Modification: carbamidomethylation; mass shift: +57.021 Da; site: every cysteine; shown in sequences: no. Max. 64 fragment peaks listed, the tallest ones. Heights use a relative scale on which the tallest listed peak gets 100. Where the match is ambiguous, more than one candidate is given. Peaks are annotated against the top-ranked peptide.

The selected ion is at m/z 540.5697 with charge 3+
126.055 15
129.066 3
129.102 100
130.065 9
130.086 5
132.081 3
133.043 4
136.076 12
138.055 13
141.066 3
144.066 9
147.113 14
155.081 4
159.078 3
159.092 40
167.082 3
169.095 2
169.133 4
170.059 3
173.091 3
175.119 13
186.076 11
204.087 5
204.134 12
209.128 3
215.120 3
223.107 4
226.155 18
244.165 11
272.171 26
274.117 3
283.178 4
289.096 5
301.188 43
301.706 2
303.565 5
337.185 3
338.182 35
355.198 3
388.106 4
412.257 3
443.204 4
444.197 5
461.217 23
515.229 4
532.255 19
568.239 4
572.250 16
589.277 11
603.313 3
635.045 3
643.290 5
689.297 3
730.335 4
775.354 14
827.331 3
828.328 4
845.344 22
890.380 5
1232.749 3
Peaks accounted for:
- 147.113: y1 +K
- 204.134: y2 +G
- 301.188: y3 +P
- 461.217: y4 +C
- 589.277: y5 +Q
- 775.354: y6 +W
- 890.380: y7 +D
- 226.155: b2 +KP
- 355.198: b3 +E
- 515.229: b4 +C
- 643.290: b5 +Q
- 845.344: b7 +SD
- 129.102: y1-H2O
- 130.086: y1-NH3
- 283.178: y3-H2O
- 443.204: y4-H2O
- 572.250: y5-NH3
- 209.128: b2-NH3
- 337.185: b3-H2O
- 169.095: b3-H2O++
- 827.331: b7-H2O
- 155.081: int. PG
- 289.096: int. CQ
- 133.043: imm(C(cam))
- 159.092: imm(W)
Suggested sequence: KPECQSDWQCPGK, very high, 99%
Chemical formula: C67H102N20O23S2; Cleavages seen: 11 of 12; Source protein: Antileukoproteinase (SLPI, P03973); Protein positions: 48-60; Taxon: Homo sapiens

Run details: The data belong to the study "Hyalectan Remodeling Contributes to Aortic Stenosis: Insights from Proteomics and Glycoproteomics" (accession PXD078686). The material is from Homo sapiens. Experimental condition: material: aortic valve leaflet; extract: 4 M guanidine hydrochloride extract (core matrisome), deglycosylated. Protease: trypsin. Instrument and fragmentation method: Q Exactive HF, HCD.